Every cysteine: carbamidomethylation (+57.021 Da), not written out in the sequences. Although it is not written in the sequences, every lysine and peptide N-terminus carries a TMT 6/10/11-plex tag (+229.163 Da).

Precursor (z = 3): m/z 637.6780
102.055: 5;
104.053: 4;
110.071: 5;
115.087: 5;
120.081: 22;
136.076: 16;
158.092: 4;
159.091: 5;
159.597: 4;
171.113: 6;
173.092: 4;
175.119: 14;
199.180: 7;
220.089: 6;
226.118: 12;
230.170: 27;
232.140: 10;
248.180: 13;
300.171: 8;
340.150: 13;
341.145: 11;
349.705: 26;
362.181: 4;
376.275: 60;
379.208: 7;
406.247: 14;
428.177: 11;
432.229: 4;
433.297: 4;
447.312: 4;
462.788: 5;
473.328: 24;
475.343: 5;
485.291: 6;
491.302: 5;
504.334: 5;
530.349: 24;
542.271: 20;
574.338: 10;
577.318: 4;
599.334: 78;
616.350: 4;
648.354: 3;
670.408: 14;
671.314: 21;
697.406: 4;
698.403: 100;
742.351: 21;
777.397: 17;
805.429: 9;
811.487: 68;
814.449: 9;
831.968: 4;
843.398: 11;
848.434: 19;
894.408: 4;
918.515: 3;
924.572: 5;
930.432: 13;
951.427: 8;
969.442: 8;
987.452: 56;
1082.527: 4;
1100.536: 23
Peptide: PSANVLIGSTAEYFGR
How sure: very high
Modified residues: only the fixed ones; Molecular formula: C83[13C]4H136N21[15N]O26; Bonds covered: 13 of 15; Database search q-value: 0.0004; From protein: Protein-glutamate methylesterase/protein-glutamine glutaminase (cheB, A0A6P1ZIT9); Position in protein: 273-288; Observed mass: 1910.012 Da
Marked peaks: 102.06 E immonium | 120.08 F immonium | 136.08 Y immonium | 158.09 y1-NH3 | 171.11 int(IG) | 173.09 int(TA) | 175.12 y1 | 230.17 whole tag | 232.14 y2 | 362.18 y3-NH3 | 379.21 y3 | 485.29 b3 | 542.27 y4 | 599.33 b4 | 670.41 a5 | 671.31 y5 | 698.40 b5 | 742.35 y6 | 811.49 b6 | 843.40 y7 | 924.57 b7 | 930.43 y8 | 969.44 y9-H2O | 987.45 y9 | 1082.53 y10-H2O | 1100.54 y10

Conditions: Species sampled: Oceanidesulfovibrio marinus. The sample: run type: fraction series; strain: CS1; material: cells. Peptides were generated by digestion with trypsin. Fragmentation: HCD; instrument: Q Exactive Plus.